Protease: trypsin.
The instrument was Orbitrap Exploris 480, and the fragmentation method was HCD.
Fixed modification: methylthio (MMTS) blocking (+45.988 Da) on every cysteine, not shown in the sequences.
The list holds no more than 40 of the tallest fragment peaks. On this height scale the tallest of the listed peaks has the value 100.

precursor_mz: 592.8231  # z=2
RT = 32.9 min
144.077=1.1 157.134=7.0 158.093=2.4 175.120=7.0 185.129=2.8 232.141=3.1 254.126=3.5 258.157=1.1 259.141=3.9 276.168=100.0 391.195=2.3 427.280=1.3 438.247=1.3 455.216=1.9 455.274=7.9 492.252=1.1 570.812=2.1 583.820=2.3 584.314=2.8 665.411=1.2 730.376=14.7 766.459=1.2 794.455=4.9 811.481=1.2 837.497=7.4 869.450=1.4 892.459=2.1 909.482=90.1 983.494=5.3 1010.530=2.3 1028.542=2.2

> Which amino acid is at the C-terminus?
R = arginine.

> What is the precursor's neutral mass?
It is 1183.632 Da, since (m/z − 1.00728) × 2 gives that value.

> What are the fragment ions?
175.120 y1+ +R | 276.168 y2+ +T | 391.195 y3+ +D | 730.376 y6+ +PLE | 185.129 b2+ +AL | 455.274 b4+ +NR | 665.411 b6+ +PL | 794.455 b7+ +E | 909.482 b8+ +D | 1010.530 b9+ +T | 158.093 y1-NH3+ | 258.157 y2-H2O+ | 259.141 y2-NH3+ | 869.450 y7-NH3+ | 983.494 y8-NH3+ | 492.252 y8-NH3++ | 438.247 b4-NH3+ | 892.459 b8-NH3+ | 157.134 a2+ | 427.280 a4+ | 766.459 a7+ | 583.820 parent-H2O++ | 584.314 parent-NH3++ | 455.216 internal-PLED

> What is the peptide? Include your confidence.
ALNRPLEDTR
Probability correct: 99%